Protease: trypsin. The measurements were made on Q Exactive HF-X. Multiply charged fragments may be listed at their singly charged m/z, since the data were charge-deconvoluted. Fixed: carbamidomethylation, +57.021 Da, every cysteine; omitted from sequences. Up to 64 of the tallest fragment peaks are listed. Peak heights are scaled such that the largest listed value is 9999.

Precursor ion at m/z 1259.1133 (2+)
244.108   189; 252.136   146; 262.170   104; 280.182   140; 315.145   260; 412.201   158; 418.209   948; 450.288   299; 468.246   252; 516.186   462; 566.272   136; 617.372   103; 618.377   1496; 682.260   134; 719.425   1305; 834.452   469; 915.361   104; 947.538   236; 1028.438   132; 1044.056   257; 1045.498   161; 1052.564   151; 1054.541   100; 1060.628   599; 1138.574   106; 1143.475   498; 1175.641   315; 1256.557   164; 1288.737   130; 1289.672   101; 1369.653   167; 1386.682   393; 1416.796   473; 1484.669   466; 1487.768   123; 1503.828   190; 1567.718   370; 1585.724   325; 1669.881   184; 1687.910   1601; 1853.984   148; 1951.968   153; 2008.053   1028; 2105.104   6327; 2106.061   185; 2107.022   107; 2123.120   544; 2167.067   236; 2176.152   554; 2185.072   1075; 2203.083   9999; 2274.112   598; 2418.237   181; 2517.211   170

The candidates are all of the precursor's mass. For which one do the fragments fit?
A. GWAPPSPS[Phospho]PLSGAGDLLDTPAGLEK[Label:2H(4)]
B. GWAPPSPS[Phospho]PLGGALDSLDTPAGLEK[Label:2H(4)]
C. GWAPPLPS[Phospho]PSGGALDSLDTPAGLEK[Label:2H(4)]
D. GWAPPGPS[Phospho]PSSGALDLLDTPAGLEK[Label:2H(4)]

Chosen: D (GWAPPGPS[Phospho]PSSGALDLLDTPAGLEK[Label:2H(4)]). The number of matched b and y ions is 14 for A, 12 for B, 12 for C and 20 for D.

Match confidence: high, 98%
Labelled peaks: 2203.083 = y22; 2105.104 = y22-H3PO4; 1687.910 = y17; 618.377 = y6; 719.425 = y7; 2185.072 = y22-H2O; 2008.053 = y21-H3PO4; 1060.628 = y10; 2274.112 = y23; 2176.152 = y23-H3PO4; 1416.796 = y14; 834.452 = y8; 516.186 = int. PPGPS[Phospho]; 1175.641 = y11; 450.288 = y4; 315.145 = b3; 468.246 = int. PAGLE; 947.538 = y9; 1503.828 = y15; 244.108 = b2; 2106.061 = y21; 1669.881 = y17-H2O; 412.201 = b4; 1951.968 = y19; 1853.984 = y19-H3PO4; 252.136 = int. PPG; 280.182 = y2; 566.272 = b6; 1288.737 = y12; 262.170 = y2-H2O